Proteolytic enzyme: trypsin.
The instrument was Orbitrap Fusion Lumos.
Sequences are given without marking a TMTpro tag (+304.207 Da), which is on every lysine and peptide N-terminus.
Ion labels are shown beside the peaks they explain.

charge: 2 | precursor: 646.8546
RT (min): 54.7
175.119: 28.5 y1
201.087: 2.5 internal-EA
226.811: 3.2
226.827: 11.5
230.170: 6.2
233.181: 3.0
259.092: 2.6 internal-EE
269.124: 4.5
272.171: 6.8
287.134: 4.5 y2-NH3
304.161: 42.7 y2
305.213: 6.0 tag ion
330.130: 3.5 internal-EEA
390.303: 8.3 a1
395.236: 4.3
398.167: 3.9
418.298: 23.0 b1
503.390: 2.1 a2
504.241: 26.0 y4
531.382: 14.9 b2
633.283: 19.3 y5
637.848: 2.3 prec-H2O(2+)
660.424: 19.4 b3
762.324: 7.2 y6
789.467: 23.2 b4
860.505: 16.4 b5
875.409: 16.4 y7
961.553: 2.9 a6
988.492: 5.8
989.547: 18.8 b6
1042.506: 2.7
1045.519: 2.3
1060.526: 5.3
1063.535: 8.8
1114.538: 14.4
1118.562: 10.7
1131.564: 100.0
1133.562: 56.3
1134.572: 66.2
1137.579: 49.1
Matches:
1. LIEEAEER, confident, 99%
Chemical formula: C49[13C]7H94N12[15N]2O20
Monoisotopic mass: 1291.6944 Da
Precursor mass error: +0.2 ppm
Share of listed intensity explained: 44%
Precursor neutral mass: 1291.695 Da
Residues the ladder does not order: none